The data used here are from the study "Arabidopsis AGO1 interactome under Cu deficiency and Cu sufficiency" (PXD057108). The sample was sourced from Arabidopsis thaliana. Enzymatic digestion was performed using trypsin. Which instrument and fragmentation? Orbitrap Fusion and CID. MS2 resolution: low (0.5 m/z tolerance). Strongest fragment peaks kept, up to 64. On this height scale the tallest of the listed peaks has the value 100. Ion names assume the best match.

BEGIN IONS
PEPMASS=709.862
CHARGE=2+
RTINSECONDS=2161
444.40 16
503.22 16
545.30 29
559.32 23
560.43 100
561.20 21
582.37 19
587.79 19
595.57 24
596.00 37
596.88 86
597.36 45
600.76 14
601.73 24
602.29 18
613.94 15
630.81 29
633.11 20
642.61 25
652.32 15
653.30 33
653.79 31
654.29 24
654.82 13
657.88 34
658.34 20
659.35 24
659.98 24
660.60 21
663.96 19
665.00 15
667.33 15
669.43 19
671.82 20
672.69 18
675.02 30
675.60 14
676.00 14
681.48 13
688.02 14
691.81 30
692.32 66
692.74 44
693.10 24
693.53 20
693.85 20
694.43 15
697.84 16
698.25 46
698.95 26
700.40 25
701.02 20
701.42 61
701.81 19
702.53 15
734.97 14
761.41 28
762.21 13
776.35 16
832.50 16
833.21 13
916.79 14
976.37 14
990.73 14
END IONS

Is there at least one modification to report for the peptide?
Nope.

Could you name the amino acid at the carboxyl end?
Arginine (R)

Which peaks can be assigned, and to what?
545.30 y4
761.41 y6
596.00 y10^2
762.21 y6 isotope

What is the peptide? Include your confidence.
{"NLDDTVTDEKLR": "98%"}

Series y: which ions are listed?
y4, y6 and y10.